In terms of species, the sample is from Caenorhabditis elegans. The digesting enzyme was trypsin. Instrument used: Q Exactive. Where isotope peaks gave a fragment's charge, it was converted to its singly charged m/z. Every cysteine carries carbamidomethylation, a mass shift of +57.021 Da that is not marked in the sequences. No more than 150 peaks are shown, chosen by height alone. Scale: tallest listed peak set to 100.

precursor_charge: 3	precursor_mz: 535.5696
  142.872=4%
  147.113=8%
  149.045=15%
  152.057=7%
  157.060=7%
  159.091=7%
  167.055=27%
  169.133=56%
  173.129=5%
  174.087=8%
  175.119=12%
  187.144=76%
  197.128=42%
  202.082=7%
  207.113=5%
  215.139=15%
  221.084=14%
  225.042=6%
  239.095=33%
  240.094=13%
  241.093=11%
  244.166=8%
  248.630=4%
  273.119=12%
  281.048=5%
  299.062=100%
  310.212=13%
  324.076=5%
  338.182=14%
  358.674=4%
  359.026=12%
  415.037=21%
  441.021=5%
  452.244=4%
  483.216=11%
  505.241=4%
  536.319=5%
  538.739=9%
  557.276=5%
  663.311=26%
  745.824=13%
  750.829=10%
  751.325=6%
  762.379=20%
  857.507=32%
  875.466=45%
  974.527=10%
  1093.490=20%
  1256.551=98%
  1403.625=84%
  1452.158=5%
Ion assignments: 175.12 [y1], 483.22 [y7^2+], 1093.49 [y8], 1256.55 [y9], 1403.63 [y10], 745.82 [y11^2+], 202.08 [b2], 557.28 [y4-NH3], 538.74 [y8-NH3^2+], 174.09 [a2]
Leading candidate: NSFYQEMMENRR 99%
Formula: C66H101N21O22S2 | Calculated mass: 1603.6871 Da | Error: -0.1 ppm | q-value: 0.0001